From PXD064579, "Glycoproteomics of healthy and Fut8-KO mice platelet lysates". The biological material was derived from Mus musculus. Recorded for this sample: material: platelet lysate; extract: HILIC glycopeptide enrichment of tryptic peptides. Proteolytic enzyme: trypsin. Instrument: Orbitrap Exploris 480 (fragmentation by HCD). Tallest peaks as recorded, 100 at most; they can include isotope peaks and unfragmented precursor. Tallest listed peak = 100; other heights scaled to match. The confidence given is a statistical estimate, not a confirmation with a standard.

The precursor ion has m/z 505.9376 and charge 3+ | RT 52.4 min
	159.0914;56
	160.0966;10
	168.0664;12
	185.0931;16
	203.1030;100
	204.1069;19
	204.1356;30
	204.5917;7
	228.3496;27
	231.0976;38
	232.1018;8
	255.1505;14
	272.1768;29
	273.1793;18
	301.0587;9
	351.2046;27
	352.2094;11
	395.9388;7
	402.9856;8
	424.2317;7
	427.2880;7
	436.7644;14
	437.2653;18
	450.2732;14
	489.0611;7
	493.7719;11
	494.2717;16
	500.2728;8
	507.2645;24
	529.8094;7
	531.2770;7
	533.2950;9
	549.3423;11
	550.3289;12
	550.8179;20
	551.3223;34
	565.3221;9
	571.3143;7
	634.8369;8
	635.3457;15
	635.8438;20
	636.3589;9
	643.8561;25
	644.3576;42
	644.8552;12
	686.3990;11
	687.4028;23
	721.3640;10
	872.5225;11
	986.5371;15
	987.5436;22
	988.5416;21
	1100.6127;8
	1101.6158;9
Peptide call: TEWLDGKHVVFGK, 0.99
PTMs: none
Chemical formula: C71H106N18O19
Precursor mass error: +1.8 ppm
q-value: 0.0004
Protein: Peptidyl-prolyl cis-trans isomerase A (Ppia, P17742)
Taxon: Mus musculus
Precursor neutral mass: 1514.791 Da
Order not shown by the fragments: T1-E2, W3-L4, D5-K7, G12-K13
Fragment matches: y2 (204.1356), y3 (351.2046), y4 (450.2732), y5 (549.3423), y6 (686.3990), y9 (986.5371), y9++ (493.7719), b2 (231.0976), y11-NH3++ (634.8369), a2 (203.1030), imm. W (159.0914), imm. W isotope (160.0966), a2 isotope (204.1069), b2 isotope (232.1018), y3 isotope (352.2094)